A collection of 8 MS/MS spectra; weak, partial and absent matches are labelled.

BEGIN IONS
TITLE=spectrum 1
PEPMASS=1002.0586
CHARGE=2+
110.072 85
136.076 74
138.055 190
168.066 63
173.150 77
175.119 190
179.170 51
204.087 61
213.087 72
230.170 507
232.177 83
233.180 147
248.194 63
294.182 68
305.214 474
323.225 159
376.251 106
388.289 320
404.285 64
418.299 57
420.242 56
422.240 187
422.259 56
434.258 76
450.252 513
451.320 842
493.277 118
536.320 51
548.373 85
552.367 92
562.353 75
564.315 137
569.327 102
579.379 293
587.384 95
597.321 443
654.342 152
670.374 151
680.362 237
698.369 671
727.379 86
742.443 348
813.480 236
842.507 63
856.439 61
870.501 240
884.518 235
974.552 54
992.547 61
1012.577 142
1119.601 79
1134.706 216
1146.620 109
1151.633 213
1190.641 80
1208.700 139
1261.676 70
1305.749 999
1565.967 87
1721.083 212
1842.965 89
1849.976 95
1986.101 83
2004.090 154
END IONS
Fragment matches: -
Candidate: no confident match
Neutral mass: 2002.103 Da

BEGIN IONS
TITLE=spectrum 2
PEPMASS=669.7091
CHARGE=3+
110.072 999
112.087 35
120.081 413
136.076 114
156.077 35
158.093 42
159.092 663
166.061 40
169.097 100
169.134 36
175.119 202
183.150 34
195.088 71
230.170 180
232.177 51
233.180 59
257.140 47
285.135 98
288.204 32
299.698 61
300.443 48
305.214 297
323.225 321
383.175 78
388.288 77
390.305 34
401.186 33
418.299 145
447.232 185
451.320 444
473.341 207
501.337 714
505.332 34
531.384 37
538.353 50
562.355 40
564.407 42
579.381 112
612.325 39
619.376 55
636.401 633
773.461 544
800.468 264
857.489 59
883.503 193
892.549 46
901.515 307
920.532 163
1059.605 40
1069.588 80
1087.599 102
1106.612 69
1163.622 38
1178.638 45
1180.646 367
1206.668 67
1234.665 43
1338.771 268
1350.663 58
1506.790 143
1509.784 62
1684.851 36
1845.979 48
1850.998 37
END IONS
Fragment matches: imm. H = 110.072; b2 = 501.337; imm. W = 159.092; y3 = 636.401; y4 = 773.461; y1 = 451.320; imm. F = 120.081; b6 = 901.515; intact tag = 305.214; b5 = 800.468; a2 = 473.341; b6-18 = 883.503; y5 = 920.532; y10 = 1506.790; y2 = 579.381; b7 = 1087.599; int(PA) = 169.097; int(FH) = 285.135; b7-18 = 1069.588; int(HG) = 195.088; y6 = 1106.612; a8 = 1206.668; y3-17 = 619.376; int(FH-28) = 257.140; b8 = 1234.665; y2-17 = 562.355; a7 = 1059.605; int(PAMT) = 401.186
Candidate: [TMTpro]-PVPAMTWFHGQK[TMTpro] (confident, 99%)
Calculated mass: 2006.1057 Da; Backbone bonds with an ion: 8 of 11; Species: Homo sapiens; Neutral mass: 2006.105 Da

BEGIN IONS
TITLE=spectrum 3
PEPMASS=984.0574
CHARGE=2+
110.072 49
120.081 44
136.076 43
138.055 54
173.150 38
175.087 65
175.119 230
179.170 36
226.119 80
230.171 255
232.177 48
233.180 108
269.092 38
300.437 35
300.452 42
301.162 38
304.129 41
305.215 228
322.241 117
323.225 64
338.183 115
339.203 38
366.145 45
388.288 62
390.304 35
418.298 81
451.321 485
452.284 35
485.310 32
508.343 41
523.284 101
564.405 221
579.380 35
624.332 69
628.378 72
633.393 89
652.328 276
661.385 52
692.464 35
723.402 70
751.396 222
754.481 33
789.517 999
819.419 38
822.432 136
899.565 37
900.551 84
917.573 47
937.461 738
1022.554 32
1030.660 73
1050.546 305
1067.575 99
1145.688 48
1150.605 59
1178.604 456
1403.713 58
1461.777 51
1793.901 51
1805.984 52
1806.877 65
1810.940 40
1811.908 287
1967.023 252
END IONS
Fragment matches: y4 = 789.517; b5 = 937.461; y1 = 451.321; b7 = 1178.604; b6 = 1050.546; b2 = 652.328; intact tag = 305.215; b3 = 751.396; y2 = 564.405; b4 = 822.432; b1 = 523.284; y5-17 = 900.551; int(QP) = 226.119; y6 = 1030.660; a3 = 723.402; a2 = 624.332; a7 = 1150.605; b9 = 1403.713; y7 = 1145.688; y5 = 917.573; int(LQP) = 339.203; y3 = 692.464; a6 = 1022.554
Candidate: [TMTpro]-W[Dioxidation]EVADLQPQLK[TMTpro] (probable, 90%)
Calculated mass: 1966.1021 Da; Backbone bonds with an ion: 10 of 10; Species: Homo sapiens; Neutral mass: 1966.100 Da

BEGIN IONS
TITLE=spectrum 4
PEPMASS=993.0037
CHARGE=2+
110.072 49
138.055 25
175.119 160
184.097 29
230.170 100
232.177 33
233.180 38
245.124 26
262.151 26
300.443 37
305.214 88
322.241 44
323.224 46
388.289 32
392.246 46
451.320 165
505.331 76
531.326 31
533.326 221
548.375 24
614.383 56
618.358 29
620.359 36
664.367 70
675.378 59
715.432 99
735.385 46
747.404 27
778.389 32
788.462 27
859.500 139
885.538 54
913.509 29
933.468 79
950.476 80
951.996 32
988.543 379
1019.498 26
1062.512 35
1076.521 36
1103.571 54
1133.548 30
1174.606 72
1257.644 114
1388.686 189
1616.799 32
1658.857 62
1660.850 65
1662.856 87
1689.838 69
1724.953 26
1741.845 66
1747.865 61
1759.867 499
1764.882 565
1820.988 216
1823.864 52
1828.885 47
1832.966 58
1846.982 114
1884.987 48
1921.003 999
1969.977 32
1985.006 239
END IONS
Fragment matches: y10 = 988.543; p = 1985.006; b1 = 533.326; y14-64 = 1388.686; y1 = 175.119; y9 = 859.500; y13-64 = 1257.644; intact tag = 305.214; b5-64 = 933.468; a1 = 505.331; y12 = 1174.606; b2 = 664.367; y7 = 675.378; y11 = 1103.571; b6-64 = 1062.512; y5 = 531.326; b7-64 = 1133.548; y6 = 618.358; y8 = 788.462; b3-64 = 747.404; y2-17 = 245.124; y2 = 262.151
Candidate: [TMTpro]-K[Succinyl]MM[Oxidation]ADEALGSGLVSR (probable, 85%)
Calculated mass: 1983.9930 Da; Backbone bonds with an ion: 12 of 14; Species: Homo sapiens; Neutral mass: 1983.993 Da

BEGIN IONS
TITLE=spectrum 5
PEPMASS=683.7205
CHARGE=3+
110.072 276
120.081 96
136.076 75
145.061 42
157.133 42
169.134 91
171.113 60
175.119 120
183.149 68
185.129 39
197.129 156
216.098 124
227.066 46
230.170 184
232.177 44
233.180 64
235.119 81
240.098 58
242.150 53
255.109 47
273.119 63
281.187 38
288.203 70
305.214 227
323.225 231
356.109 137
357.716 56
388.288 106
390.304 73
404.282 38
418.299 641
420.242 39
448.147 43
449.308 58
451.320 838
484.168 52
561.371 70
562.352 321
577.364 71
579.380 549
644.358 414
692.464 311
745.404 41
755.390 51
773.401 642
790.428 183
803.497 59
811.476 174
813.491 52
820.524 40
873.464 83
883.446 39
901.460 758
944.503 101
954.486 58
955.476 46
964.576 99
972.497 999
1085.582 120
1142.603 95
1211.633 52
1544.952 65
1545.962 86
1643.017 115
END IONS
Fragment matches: b6 = 972.497; y1 = 451.320; b5 = 901.460; b4 = 773.401; b1 = 418.299; y2 = 579.380; b3 = 644.358; y2-17 = 562.352; y3 = 692.464; intact tag = 305.214; int(ED[Dehydrated]E) = 356.109; int(SQ) = 216.098; b7 = 1085.582; a6 = 944.503; y6 = 964.576; b8 = 1142.603; a5 = 873.464; a1 = 390.304; y2-18 = 561.371; int(GSQ) = 273.119; int(LG) = 171.113; y4-17 = 803.497; b6-18 = 954.486; int(QL) = 242.150; int(ED[Dehydrated]EQ) = 484.168; b9-18 = 1211.633; b4-18 = 755.390; int(GSQ-18) = 255.109; int(ED[Dehydrated]) = 227.066; b6-17 = 955.476; int(GS) = 145.061; int(AL-28) = 157.133; a4 = 745.404; y4 = 820.524; int(AL) = 185.129; b5-18 = 883.446
Candidate: [TMTpro]-IED[Dehydrated]EQALGSQLQK[TMTpro] (possible, 55%); [TMTpro]-IE[Dehydrated]DEQALGSQLQK[TMTpro] (unlikely, 35%)
Species: Homo sapiens; Neutral mass: 2048.140 Da

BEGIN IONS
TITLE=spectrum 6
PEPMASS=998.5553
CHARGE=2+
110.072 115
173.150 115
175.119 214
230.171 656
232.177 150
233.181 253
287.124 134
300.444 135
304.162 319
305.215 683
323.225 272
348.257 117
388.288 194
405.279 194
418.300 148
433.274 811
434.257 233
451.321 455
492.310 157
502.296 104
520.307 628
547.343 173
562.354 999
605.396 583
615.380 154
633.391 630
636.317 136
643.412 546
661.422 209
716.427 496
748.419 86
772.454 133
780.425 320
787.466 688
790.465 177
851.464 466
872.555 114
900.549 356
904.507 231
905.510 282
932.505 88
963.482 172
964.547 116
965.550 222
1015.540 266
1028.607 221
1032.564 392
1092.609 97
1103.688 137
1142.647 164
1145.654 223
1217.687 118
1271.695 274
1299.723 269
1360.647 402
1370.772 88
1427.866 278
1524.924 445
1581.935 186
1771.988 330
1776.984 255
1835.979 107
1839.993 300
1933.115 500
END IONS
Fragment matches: y2 = 562.354; b1 = 433.274; b5-64 = 787.466; intact tag = 305.215; b3 = 633.391; b2 = 520.307; a3 = 605.396; y3-18 = 643.412; b4-64 = 716.427; b5 = 851.464; y1 = 451.321; y6 = 1032.564; b6-64 = 900.549; b4 = 780.425; b9-64 = 1271.695; y9-64 = 1299.723; y6-17 = 1015.540; y5 = 904.507; y7 = 1145.654; b7-64 = 1028.607; y3 = 661.422; a1 = 405.279; y4 = 790.465; b8-64 = 1142.647; a2 = 492.310; b3-18 = 615.380; y4-18 = 772.454; b6 = 964.547; b2-18 = 502.296; b7 = 1092.609; b10-64 = 1370.772
Candidate: [TMTpro]-QSIM[Oxidation]AIQNEVE[Dehydrated]K[TMTpro] (probable, 90%)
Calculated mass: 1995.0956 Da; Backbone bonds with an ion: 11 of 11; Species: Homo sapiens; Neutral mass: 1995.096 Da

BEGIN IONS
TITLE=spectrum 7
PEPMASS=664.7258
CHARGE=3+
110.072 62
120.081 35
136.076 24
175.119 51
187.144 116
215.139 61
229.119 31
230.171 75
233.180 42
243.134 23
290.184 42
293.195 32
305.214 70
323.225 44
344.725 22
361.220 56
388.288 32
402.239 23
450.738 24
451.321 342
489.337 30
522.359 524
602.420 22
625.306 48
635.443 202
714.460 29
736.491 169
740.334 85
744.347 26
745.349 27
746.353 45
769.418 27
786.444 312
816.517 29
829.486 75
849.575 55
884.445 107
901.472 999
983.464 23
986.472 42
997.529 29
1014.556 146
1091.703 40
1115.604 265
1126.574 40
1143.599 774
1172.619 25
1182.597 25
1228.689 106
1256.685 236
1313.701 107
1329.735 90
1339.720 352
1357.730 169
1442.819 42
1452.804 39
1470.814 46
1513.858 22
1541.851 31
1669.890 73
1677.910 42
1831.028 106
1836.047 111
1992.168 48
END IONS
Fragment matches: b5 = 901.472; b7 = 1143.599; y2 = 522.359; b9-18 = 1339.720; y1 = 451.321; b4 = 786.444; a7 = 1115.604; b8 = 1256.685; y3 = 635.443; b9 = 1357.730; y4 = 736.491; b6 = 1014.556; int(LT-28) = 187.144; b5-17 = 884.445; a8 = 1228.689; a9 = 1329.735; intact tag = 305.214; int(LT) = 215.139; y5 = 849.575; p = 1992.168; b10 = 1470.814; a10 = 1442.819; b7-17 = 1126.574; y7 = 1091.703; b10-18 = 1452.804; int(ID) = 229.119; b11 = 1541.851; b6-17 = 997.529; b4-17 = 769.418; int(LE) = 243.134; y11-18 = 1513.858
Candidate: [TMTpro]-RD[Dehydrated]IDDLELTLAK[TMTpro] (possible, 45%); [TMTpro]-RDID[Dehydrated]DLELTLAK[TMTpro] (possible, 45%)
Species: Homo sapiens; Neutral mass: 1991.156 Da

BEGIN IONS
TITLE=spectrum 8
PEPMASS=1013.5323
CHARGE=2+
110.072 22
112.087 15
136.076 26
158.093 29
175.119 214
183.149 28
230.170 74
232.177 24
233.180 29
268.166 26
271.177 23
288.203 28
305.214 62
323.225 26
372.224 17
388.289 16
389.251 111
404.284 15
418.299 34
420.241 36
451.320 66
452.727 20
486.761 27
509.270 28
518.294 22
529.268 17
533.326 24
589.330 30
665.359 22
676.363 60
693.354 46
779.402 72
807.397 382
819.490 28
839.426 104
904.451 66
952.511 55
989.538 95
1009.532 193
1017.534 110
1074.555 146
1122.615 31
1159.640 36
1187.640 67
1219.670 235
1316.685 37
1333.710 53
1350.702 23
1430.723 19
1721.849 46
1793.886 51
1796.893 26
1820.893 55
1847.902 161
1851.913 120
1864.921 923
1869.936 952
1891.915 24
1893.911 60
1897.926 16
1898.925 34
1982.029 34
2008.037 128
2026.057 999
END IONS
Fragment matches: p = 2026.057; b4 = 807.397; y11 = 1219.670; y1 = 175.119; y9 = 1009.532; b7 = 1074.555; y3 = 389.251; b6 = 1017.534; y7 = 839.426; a6 = 989.538; a4 = 779.402; b8 = 1187.640; b5 = 904.451; intact tag = 305.214; y6 = 676.363; y8 = 952.511; y12 = 1333.710; b3 = 693.354; b13-17 = 1721.849; y12-17 = 1316.685; a8 = 1159.640; y10 = 1122.615; y5 = 589.330; y1-17 = 158.093; y2 = 288.203; int(PIG) = 268.166; imm. Y = 136.076; y2-17 = 271.177; b9 = 1350.702; a3 = 665.359; y4 = 518.294; y13 = 1430.723; y3-17 = 372.224; imm. R-17 = 112.087
Candidate: [TMTpro]-QYN[Ammonia-loss]NPIGLYSAETLR (possible, 55%); [TMTpro]-Q[Ammonia-loss]YNNPIGLYSAETLR (unlikely, 15%)
Neutral mass: 2025.050 Da

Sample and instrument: The sample was taken from Homo sapiens. The digest was prepared with trypsin. Instrument used: Q Exactive HF-X. Fragments with a clear isotope pattern were recalculated as singly charged ions.